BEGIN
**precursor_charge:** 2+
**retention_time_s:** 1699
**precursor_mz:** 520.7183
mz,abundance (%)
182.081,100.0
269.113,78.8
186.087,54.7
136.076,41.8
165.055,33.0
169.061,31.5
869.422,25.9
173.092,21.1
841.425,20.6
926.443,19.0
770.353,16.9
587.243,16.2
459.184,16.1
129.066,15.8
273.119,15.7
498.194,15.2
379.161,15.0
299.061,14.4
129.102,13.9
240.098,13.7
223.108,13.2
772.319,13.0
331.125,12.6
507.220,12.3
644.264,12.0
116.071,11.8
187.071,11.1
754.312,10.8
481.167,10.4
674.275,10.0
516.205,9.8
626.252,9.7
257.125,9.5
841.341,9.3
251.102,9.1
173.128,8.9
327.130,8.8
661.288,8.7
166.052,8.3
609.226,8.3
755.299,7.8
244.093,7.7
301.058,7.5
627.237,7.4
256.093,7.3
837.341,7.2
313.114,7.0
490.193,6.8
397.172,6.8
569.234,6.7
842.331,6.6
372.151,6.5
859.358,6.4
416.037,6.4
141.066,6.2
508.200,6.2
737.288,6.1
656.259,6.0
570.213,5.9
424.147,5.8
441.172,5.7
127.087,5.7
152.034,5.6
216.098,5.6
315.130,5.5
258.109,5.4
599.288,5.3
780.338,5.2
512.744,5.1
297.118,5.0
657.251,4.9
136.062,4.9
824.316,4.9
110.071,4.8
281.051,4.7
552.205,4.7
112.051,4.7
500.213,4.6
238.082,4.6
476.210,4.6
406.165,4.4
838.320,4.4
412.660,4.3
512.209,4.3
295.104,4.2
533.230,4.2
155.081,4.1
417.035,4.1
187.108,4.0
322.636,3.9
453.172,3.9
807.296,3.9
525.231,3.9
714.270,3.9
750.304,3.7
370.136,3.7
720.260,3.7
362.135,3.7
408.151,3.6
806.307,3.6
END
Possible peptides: {"GQSGGEQQSY": "98%"}
Modifications: none
Elemental formula: C41H61N13O19
Monoisotopic mass: 1039.4207 Da
Share of listed intensity explained: 55%
Backbone bonds with an ion: 6 of 9
Observed mass: 1039.422 Da
Order not shown by the fragments: G1-Q2, G4-E6
Peak assignments: 182.08: y(1); 269.11: y(2); 397.17: y(3); 525.23: y(4); 186.09: b(2); 273.12: b(3); 516.21: b(6); 644.26: b(7); 772.32: b(8); 859.36: b(9); 251.10: y(2)-H2O; 379.16: y(3)-H2O; 507.22: y(4)-H2O; 508.20: y(4)-NH3; 750.30: y(7)-H2O; 837.34: y(8)-H2O; 838.32: y(8)-NH3; 169.06: b(2)-NH3; 256.09: b(3)-NH3; 313.11: b(4)-NH3; 370.14: b(5)-NH3; 498.19: b(6)-H2O; 626.25: b(7)-H2O; 627.24: b(7)-NH3; 754.31: b(8)-H2O; 755.30: b(8)-NH3; 841.34: b(9)-H2O; 842.33: b(9)-NH3; 512.21: precursor-NH3²⁺; 187.07: internal-GE; 216.10: internal-QS; 240.10: internal-EQ-H2O; 244.09: internal-GGE; 257.13: internal-QQ; 258.11: internal-EQ; 297.12: internal-GEQ-H2O; 315.13: internal-GEQ; 331.13: internal-SGGE; 372.15: internal-GGEQ; 136.08: Imm-Y

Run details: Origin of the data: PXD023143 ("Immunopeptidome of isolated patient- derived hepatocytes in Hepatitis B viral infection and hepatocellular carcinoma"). Derived from Homo sapiens. Sample conditions: extract: HLA-I bound peptides (immunoprecipitation). The peptides went into the measurement without being digested by a protease. Spectra were recorded on Orbitrap Fusion Lumos using HCD fragmentation.